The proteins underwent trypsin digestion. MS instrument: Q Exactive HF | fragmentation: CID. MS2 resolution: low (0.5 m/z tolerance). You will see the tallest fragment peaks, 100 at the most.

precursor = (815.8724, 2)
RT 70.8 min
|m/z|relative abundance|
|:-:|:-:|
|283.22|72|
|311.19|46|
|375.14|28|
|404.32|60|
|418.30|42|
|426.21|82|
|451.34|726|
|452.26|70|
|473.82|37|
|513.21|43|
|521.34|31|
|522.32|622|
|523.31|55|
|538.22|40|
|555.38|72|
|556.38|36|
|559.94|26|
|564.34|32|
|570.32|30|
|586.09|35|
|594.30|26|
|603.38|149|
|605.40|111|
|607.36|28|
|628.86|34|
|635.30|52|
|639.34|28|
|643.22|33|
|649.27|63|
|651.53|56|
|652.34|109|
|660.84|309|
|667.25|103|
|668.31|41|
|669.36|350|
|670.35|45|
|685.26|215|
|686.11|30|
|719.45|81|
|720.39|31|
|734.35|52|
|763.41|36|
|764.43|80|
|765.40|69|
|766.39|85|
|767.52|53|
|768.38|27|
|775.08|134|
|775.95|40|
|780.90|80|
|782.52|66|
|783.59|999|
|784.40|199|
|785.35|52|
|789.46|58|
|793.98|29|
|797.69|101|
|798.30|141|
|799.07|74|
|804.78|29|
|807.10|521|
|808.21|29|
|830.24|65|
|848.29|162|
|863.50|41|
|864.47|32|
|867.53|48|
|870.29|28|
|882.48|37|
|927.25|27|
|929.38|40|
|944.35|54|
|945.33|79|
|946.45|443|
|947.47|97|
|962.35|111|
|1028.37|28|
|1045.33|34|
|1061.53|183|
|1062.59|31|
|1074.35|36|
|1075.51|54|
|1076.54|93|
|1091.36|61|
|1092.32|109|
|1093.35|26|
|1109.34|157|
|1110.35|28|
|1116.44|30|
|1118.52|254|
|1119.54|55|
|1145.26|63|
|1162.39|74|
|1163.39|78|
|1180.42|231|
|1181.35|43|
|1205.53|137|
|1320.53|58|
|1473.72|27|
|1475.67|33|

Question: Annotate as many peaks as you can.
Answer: y1 +K[TMTpro] (451.34); y2 +A (522.32); y3 +M[Oxidation] (669.36); y4 +N (783.59); y5 +Y (946.45); y6 +D (1061.53); y7 +G (1118.52); y8 +S (1205.53); y8^2 (603.38); y9 +D (1320.53); y9^2 (660.84); y10^2 +F (734.35); b2 +YF (311.19); b3 +D (426.21); b4 +S (513.21); b5 +G (570.32); b6 +D (685.26); b7 +Y (848.29); b8 +N (962.35); b9 +M[Oxidation] (1109.34); b10 +A (1180.42); y3-17 (652.34); y4-17 (766.39); b6-18 (667.25); b7-18 (830.24); b8-18 (944.35); b8-17 (945.33); b9-18 (1091.36); b9-17 (1092.32); b10-18 (1162.39); b10-17 (1163.39); a2 (283.22); parent-18^2 (807.10); y1 13C (452.26); y2 13C (523.31); b6-18 13C (668.31); y3 13C (670.35); b6 13C (686.11); y4-17 13C (767.52); y4 13C (784.40); y5 13C (947.47); y6 13C (1062.59); b9-17 13C (1093.35); b9 13C (1110.35); y7 13C (1119.54); b10 13C (1181.35)

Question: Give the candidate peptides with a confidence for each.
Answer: YFDSGDYNM[Oxidation]AK[TMTpro]
Conf.: 0.99

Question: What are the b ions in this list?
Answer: b2, b3, b4, b5, b6, b7, b8, b9 and b10.

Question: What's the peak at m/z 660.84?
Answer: m/z 660.84, ion y9^2, the last 9 residues (DSGDYNMAK), charge 2+.